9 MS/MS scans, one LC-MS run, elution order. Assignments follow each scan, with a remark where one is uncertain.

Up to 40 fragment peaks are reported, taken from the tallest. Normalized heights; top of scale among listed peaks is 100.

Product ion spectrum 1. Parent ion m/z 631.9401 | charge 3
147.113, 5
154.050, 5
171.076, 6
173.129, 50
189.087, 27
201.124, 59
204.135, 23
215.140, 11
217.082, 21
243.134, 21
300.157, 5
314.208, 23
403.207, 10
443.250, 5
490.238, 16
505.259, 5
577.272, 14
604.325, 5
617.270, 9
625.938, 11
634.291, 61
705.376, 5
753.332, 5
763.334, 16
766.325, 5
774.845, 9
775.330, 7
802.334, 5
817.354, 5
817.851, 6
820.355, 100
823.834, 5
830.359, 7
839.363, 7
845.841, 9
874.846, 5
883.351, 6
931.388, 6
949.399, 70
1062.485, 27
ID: SEETKENEGFTVTAEGK and a calcium ion in place of two protons (+37.947 Da), position not fixed by the fragments - possible
Marked peaks: y1 (147.113); a2 (189.087); y2 (204.135); b2 (217.082); y5 (505.259); y6 (604.325); parent-H2O+++ (625.938); y7 (705.376); y14-NH3++ (766.325); y14++ (774.845); y15-H2O++ (830.359); y15++ (839.363); b15++ (845.841)

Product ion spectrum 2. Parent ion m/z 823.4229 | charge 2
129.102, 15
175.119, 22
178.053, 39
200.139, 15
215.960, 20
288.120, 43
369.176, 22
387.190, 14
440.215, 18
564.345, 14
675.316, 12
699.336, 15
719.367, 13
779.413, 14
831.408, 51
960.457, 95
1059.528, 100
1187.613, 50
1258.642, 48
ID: ADTVAKVQ[+0.9840]GVEFSHR as its M+1 isotope - likely
Marked peaks: y1 (175.119); internal-AK (200.139); b3 (288.120); b4-H2O (369.176); b4 (387.190); b5-H2O (440.215); y5 (675.316); y7 (831.408); y8 (960.457); y9 (1059.528); y10 (1187.613); y11 (1258.642)

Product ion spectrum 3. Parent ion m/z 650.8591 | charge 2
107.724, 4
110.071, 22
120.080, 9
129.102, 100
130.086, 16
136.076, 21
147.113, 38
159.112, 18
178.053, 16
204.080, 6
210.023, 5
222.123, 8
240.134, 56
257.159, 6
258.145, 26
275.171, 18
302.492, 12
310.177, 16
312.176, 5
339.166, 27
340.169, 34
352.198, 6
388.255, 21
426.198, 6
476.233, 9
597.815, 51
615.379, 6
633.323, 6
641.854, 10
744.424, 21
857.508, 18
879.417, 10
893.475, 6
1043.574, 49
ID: EKGEIQ[+0.9840]NILQK - probable
Elemental formula: C56H97N15O20
Calculated mass: 1299.7034 Da
From protein: Plasma kallikrein (KLKB1, P03952)
Position in protein: 527-537
Marked peaks: y1-H2O (129.102); y1-NH3 (130.086); y1 (147.113); b2-H2O (240.134); y2-H2O (257.159); b2 (258.145); y2 (275.171); y3 (388.255); b4-H2O (426.198); y5 (615.379); parent-H2O++ (641.854); y6 (744.424); y7 (857.508); y9 (1043.574)

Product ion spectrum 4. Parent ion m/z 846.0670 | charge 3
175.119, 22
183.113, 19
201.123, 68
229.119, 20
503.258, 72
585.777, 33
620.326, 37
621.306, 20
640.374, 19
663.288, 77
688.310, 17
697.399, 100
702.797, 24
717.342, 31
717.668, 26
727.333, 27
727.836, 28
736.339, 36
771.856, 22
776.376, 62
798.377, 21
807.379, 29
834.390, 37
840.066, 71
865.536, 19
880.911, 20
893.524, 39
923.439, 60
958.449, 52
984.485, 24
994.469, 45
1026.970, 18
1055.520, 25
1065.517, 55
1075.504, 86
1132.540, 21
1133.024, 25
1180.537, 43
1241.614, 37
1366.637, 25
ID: EVGTPHGIILDSVDAAFIC[+57.0215]PGSSR + a calcium ion in place of two protons (+37.947 Da) (site open) - probable
From protein: Hemopexin (HPX, P02790)
Position in protein: 348-371
Marked peaks: y1 (175.119); a2 (201.123); b2 (229.119); y5 (503.258); b11++ (585.777); b6 (621.306); y6 (663.288); b14-H2O++ (727.333); b14-H2O++ M+1 (727.836); b14++ (736.339); b15++ (771.856); y7 (776.376); b16-H2O++ (798.377); b16++ (807.379); parent-H2O+++ (840.066); b17++ (880.911); y8 (923.439); y18++ (958.449); y9 (994.469); y19++ (1026.970); y10 (1065.517); y20++ (1075.504); y11 (1180.537); y13 (1366.637)

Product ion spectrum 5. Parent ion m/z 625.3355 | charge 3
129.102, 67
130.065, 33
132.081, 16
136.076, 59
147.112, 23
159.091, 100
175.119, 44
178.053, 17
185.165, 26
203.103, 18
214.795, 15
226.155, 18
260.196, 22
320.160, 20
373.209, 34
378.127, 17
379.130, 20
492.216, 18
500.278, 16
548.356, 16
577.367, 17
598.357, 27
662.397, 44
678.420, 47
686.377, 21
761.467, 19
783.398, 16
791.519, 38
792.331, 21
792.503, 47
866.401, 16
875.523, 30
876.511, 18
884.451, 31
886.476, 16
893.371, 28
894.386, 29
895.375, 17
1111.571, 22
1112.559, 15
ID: TELRPGETLN[+0.9840]VNFLLR as its M+1 isotope - likely
Marked peaks: y1 (175.119); a2 (203.103); b4 (500.278); y4 (548.356); y5 (662.397); y6 (761.467); b7 (783.398); b8 (884.451); b10 (1112.559)

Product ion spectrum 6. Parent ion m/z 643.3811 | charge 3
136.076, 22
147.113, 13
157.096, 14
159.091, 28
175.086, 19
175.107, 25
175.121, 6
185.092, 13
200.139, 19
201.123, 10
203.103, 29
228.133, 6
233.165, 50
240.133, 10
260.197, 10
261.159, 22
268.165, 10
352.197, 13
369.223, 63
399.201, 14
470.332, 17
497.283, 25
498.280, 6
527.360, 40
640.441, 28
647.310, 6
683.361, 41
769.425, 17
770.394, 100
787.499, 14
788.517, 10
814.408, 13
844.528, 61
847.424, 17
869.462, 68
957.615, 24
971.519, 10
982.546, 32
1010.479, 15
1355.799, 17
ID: TTIEKPVW[+15.9949]LGFLGPIIK - likely; else TTIEKP[+15.9949]VWLGFLGPIIK - unlikely
The site of the modification is ambiguous.
Marked peaks, taking the likeliest candidate: y1 (147.113); immonium W (159.091); a2 (175.107); b2-H2O (185.092); b2 (203.103); y2 (260.197); internal-LGP (268.165); internal-PVW[+15.9949] (399.201); y4 (470.332); y5 (527.360); y6 (640.441); b14-H2O++ (769.425); y7 (787.499); y8 (844.528); y9 (957.615); b8 (971.519); y12 (1355.799)

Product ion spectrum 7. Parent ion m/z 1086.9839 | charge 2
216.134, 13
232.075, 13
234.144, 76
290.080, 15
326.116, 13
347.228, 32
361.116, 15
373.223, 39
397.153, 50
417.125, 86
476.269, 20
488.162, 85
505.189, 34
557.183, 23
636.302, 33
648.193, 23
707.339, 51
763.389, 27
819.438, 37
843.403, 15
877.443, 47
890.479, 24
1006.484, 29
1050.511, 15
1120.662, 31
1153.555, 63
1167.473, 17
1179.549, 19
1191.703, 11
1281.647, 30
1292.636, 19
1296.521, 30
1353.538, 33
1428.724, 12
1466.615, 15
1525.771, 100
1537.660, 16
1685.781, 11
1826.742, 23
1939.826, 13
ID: C[+39.9949]LC[+57.0215]AC[+57.0215]PFKFEGIAC[+57.0215]EISK - likely
Marked peaks: y2-H2O (216.134); internal-C[+57.0215]A (232.075); y2 (234.144); internal-C[+57.0215]E (290.080); y3 (347.228); internal-AC[+57.0215]E (361.116); internal-PFK (373.223); b3 (417.125); y4 (476.269); b4 (488.162); internal-LC[+57.0215]AC[+57.0215] (505.189); y5 (636.302); b5 (648.193); y6 (707.339); y13++ (763.389); y14++ (843.403); y8 (877.443); y9 (1006.484); y10 (1153.555); b9 (1167.473); y11 (1281.647); b10 (1296.521); b11 (1353.538); y12 (1428.724); b12 (1466.615); y13 (1525.771); b13 (1537.660); b15 (1826.742); b16 (1939.826)

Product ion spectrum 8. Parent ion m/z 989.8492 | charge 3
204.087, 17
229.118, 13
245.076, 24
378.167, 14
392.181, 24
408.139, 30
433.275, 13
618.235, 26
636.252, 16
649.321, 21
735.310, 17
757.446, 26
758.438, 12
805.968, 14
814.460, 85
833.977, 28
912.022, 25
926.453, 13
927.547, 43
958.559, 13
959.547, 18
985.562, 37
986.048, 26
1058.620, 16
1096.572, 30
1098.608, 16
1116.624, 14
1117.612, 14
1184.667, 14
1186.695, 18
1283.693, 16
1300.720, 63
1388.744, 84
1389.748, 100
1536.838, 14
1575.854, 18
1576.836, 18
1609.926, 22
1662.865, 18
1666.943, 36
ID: EDYLDVYVFGVGPLVNQVN[+0.9840]INALASKK as its M+1 isotope - probable
Elemental formula: C136H212N32O42
Calculated mass: 2965.5437 Da
From protein: Complement factor B (CFB, P00751)
Position in protein: 420-446
Marked peaks: b2 (245.076); internal-DVY (378.167); internal-DYL (392.181); b3 (408.139); y4 (433.275); b5-H2O (618.235); b5 (636.252); b6 (735.310); y16++ (833.977); y18++ (912.022); y9 (959.547); y19++ (985.562); y10 (1058.620); y21++ (1116.624); y12-NH3 (1283.693); y12 (1300.720); y15 (1609.926); y16 (1666.943)

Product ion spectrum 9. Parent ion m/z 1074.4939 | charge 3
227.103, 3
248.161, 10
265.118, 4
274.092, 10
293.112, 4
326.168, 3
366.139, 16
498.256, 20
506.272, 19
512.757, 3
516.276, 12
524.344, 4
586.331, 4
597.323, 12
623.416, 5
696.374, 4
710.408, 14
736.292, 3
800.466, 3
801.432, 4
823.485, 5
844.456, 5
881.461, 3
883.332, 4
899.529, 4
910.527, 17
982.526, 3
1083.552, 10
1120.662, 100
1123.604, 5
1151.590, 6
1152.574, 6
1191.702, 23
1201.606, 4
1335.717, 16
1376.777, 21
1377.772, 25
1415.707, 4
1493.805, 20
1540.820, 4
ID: EYANQ[+0.9840]FM[+15.9949]WEYSTNYGQ[+0.9840]APLSLLVSYTK - unlikely; else EYAN[+0.9840]QFM[+15.9949]WEYSTNYGQ[+0.9840]APLSLLVSYTK - unlikely; else EYANQ[+0.9840]FM[+15.9949]WEYSTN[+0.9840]YGQAPLSLLVSYTK - unlikely; else EYAN[+0.9840]QFM[+15.9949]WEYSTN[+0.9840]YGQAPLSLLVSYTK - unlikely
The site of the modification is ambiguous.
From protein: Vitamin D-binding protein (GC, P02774)
Position in protein: 154-180
Marked peaks, taking the likeliest candidate: y2 (248.161); a2 (265.118); b2 (293.112); y4 (498.256); internal-PLSLL (524.344); y5 (597.323); internal-PLSLLV (623.416); y6 (710.408); b6-H2O (736.292); y7 (823.485); b7-H2O (883.332); y8 (910.527); y10 (1120.662); y20-NH3++ (1152.574); y11 (1191.702); y13 (1377.772); y14 (1540.820)

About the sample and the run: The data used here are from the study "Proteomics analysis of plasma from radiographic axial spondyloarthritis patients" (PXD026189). The biological material was derived from Homo sapiens. Experimental condition: material: depleted plasma; treatment: adalimumab; clinical group: axial spondyloarthritis, non-responder. The peptides result from digestion with trypsin. Tandem mass spectra were obtained on Q Exactive HF.